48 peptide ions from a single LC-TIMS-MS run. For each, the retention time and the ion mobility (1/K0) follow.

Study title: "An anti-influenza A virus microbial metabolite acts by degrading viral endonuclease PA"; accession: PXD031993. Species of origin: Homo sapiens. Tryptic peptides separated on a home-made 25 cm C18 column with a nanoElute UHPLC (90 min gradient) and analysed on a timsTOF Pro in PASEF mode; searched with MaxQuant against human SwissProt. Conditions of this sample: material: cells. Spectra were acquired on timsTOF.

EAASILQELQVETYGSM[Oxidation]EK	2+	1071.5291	69.4	1.224
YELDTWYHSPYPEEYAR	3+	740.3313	53.8	0.938
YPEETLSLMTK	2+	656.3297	45.8	0.964
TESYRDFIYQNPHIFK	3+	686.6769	48.2	0.932
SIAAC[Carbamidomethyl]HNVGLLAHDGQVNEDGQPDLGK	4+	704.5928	35.0	0.958
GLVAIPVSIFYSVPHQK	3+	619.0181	77.8	0.935
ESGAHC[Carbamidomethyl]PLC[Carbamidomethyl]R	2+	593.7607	7.6	0.907
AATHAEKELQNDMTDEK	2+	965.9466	11.7	1.218
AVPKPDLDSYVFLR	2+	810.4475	58.6	1.097
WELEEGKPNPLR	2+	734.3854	35.3	1.014
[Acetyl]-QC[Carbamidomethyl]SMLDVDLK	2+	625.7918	61.9	0.916
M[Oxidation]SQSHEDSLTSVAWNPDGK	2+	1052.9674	35.6	1.165
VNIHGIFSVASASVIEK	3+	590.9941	61.2	0.907
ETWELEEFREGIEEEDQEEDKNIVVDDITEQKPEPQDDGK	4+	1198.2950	65.5	1.245
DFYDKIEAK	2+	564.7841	26.6	0.901
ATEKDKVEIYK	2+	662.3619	8.9	0.978
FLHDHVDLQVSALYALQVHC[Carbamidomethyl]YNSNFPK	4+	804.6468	65.9	1.025
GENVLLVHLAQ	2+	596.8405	54.6	0.937
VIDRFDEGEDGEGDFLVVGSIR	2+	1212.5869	63.5	1.296
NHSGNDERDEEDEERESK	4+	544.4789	6.4	0.830
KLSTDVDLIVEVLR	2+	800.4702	77.0	1.076
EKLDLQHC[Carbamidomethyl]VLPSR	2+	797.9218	29.9	1.071
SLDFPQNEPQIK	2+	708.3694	40.5	0.983
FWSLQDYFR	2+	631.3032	77.1	0.947
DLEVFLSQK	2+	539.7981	54.6	0.882
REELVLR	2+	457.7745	16.4	0.817
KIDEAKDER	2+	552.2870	4.2	0.873
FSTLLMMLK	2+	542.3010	75.0	0.862
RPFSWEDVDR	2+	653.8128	34.4	0.952
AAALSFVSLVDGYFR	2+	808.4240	87.8	1.072
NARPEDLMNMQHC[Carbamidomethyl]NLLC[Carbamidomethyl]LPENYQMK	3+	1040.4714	62.6	1.062
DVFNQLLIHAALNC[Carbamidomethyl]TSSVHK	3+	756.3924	67.4	0.982
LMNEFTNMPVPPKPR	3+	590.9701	46.8	0.873
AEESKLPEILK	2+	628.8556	34.2	0.980
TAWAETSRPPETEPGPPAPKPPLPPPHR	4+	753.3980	34.6	0.942
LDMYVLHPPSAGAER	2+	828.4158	45.6	1.096
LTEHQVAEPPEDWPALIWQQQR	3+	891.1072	71.4	1.000
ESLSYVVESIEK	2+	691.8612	58.0	0.990
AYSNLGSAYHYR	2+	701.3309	21.2	1.037
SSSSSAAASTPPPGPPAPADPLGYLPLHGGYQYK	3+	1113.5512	66.9	1.068
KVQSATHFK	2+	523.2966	6.8	0.854
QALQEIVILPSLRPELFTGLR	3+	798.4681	83.9	1.070
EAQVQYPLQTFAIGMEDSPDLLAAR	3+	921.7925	84.7	1.023
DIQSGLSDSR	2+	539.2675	16.5	0.875
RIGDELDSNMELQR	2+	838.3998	33.3	1.064
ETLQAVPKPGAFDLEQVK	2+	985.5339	50.8	1.222
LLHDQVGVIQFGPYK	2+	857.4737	52.6	1.117
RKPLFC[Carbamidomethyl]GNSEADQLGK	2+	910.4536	18.6	1.147